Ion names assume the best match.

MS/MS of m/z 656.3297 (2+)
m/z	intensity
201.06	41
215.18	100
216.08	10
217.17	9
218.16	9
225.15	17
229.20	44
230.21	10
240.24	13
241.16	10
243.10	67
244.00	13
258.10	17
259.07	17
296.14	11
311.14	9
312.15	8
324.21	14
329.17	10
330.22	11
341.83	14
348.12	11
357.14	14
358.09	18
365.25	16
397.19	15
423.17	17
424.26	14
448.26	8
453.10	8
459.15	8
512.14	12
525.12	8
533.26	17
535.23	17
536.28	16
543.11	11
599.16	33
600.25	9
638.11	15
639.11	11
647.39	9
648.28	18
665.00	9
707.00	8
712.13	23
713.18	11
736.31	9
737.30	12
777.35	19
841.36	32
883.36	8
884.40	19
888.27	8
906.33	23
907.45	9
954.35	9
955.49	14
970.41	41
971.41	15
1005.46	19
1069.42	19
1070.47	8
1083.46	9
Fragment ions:
m/z 201.06: y2-NH3
m/z 215.18: a2
m/z 225.15: b2-H2O
m/z 243.10: b2
m/z 324.21: b3-H2O
m/z 365.25: y3
m/z 453.10: b4-H2O
m/z 512.14: y4
m/z 535.23: y9²⁺
m/z 599.16: y5
m/z 647.39: precursor-H2O²⁺
m/z 712.13: y6
m/z 841.36: y7
m/z 970.41: y8
m/z 971.41: y8+i
m/z 1069.42: y9
m/z 1070.47: y9+i
Candidates, best first: {"ELVEELSM[Oxidation]FAK": "very strong"}
Mods: oxidation on M8
Chemical formula: C58H94N12O20S
Explained intensity: 44%
Backbone bonds with an ion: 7 of 10
From protein: FMN-dependent NADPH-azoreductase (azr, O07529)
Observed mass: 1310.645 Da
Order not fixed by the main ion series: E1-L2, F9-K11

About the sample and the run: Sample organism: Bacillus subtilis subsp. subtilis NCIB 3610 = ATCC 6051 = DSM 10. The sample: strain: NCIB 3610; material: pellicle biofilm cells; time: 28 h. Cleaved with trypsin. Fragmentation = HCD. Fragments were measured at unit resolution, so match them within 0.5 m/z.